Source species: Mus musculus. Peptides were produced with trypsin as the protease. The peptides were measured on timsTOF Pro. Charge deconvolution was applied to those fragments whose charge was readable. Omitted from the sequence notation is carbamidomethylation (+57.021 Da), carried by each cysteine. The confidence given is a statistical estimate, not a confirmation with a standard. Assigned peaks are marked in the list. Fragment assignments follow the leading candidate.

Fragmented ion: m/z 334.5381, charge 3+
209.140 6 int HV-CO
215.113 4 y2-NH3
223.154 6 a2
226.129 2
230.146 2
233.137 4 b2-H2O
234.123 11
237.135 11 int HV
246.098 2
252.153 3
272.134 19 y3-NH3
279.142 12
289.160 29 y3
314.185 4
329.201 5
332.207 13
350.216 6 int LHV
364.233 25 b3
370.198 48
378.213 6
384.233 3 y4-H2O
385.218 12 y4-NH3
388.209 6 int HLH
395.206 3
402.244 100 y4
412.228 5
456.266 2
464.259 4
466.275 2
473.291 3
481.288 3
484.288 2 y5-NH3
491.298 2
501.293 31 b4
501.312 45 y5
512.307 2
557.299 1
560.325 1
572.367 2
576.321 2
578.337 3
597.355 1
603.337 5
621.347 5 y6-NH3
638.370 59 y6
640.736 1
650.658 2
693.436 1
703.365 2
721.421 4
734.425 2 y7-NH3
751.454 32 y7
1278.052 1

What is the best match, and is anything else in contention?
IHLHVLGGR (prob. 95%); else LHIHVLGGR (prob. 5%)
These differ only by I and L, which have the same mass.

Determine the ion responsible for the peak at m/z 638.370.
The ion observed at m/z 638.370 is y6. It represents the last 6 residues (HVLGGR), charge 1+.

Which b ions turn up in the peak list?
b3 and b4.